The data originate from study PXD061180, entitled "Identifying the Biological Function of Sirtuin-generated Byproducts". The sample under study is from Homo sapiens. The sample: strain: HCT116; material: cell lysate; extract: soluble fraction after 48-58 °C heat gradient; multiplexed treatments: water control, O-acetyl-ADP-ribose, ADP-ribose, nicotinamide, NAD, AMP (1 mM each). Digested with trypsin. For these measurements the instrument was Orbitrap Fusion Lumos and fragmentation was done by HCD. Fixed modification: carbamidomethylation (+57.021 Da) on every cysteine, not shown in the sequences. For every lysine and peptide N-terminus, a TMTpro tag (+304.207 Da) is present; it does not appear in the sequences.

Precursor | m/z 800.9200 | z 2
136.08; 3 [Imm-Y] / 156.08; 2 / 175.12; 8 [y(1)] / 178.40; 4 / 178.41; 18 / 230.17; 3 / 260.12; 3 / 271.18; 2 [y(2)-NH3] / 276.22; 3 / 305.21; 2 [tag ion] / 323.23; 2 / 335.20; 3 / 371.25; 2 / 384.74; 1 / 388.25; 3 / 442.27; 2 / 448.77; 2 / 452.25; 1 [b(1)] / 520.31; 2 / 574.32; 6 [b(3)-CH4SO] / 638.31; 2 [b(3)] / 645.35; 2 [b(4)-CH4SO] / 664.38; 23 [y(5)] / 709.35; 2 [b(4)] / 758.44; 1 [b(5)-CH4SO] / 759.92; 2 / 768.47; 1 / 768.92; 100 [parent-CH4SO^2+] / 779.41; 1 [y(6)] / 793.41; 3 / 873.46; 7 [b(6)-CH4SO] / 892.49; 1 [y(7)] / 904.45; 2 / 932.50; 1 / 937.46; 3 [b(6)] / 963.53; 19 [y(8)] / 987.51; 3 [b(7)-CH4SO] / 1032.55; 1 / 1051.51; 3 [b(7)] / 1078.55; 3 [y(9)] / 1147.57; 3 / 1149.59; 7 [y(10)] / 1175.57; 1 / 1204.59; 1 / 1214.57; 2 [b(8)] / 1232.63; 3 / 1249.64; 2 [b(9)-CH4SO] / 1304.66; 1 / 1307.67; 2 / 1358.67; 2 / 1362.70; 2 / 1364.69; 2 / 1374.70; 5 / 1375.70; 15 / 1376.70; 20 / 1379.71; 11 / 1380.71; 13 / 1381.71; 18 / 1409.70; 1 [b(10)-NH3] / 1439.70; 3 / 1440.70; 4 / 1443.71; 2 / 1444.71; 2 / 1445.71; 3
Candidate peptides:
#1 M(ox)ADALDNYVIR [99%]
Chemical formula: C63[13C]7H114N16[15N]2O22S | Theoretical neutral mass: 1599.8251 Da | Precursor mass error: +0.2 ppm | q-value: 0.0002 | Precursor neutral mass: 1599.825 Da | Order taken from the database: V9-I10